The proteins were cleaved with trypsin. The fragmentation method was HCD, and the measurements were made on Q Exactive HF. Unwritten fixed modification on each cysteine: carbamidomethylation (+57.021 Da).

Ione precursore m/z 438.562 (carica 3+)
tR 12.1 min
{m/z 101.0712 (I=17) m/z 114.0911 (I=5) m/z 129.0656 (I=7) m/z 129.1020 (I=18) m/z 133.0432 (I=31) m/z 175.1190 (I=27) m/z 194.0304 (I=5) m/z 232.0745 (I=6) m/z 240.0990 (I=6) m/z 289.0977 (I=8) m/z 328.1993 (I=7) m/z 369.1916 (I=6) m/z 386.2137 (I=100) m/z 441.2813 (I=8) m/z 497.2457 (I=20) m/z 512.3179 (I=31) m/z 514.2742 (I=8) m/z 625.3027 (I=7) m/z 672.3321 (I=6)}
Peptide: KAQIACQQPNR
Match confidence: high, 99%
Lower-ranked matches: none in contention
Modifications: only the fixed ones | Chemical formula: C53H92N20O17S
Ion assignments: 175.1190: y1, 386.2137: y3, 514.2742: y4, 328.1993: b3, 441.2813: b4, 512.3179: b5, 369.1916: y3-17, 497.2457: y4-17, 625.3027: y5-17, 232.0745: internal AC, 289.0977: internal CQ, 101.0712: imm(Q), 133.0432: imm(C(cam))